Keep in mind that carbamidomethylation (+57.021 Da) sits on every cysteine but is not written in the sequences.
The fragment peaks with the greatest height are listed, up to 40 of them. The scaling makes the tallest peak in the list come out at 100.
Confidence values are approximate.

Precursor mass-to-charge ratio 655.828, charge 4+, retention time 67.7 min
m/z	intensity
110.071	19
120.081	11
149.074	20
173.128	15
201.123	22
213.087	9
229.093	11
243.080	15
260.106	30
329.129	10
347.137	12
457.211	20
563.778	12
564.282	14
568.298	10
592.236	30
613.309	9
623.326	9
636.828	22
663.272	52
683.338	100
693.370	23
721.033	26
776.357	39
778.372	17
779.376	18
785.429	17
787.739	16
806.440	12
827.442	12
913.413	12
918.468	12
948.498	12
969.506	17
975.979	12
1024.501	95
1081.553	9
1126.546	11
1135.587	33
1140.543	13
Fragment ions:
m/z 592.236: y4
m/z 663.272: y5 +A
m/z 776.357: y6 +L
m/z 913.413: y7 +H
m/z 457.211: y7^2
m/z 918.468: y18^2
m/z 975.979: y19^2 +D
m/z 1024.501: y20^2 +P
m/z 683.338: y20^3
m/z 721.033: y21^3 +L
m/z 787.739: y23^3 +SL
m/z 260.106: b2 +MQ
m/z 347.137: b3 +S
m/z 243.080: b2-NH3
m/z 329.129: b3-H2O
m/z 173.128: int. SL-CO
m/z 201.123: int. SL
m/z 213.087: int. PD
m/z 110.071: H immonium
Putative peptide: MQSLLPDATGGRPVAAAAHLAPCCR
How sure: good
Other contenders: -
Modifications: only the fixed ones | Elemental formula: C109H182N36O33S3 | Calculated mass: 2619.2832 Da | Matched intensity: 64% | Bonds covered: 10 of 24 | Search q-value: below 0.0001 | Measured neutral mass: 2619.283 Da | Residues the ladder does not order: M1-Q2, A8-A18, P22-R25

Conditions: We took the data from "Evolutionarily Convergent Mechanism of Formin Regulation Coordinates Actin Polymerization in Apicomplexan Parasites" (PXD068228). Derived from Toxoplasma gondii ME49. Conditions of this sample: strain: ME49; extract: in-gel tryptic digest. Digestion of the proteins employed trypsin. Instrument of acquisition: Orbitrap Eclipse.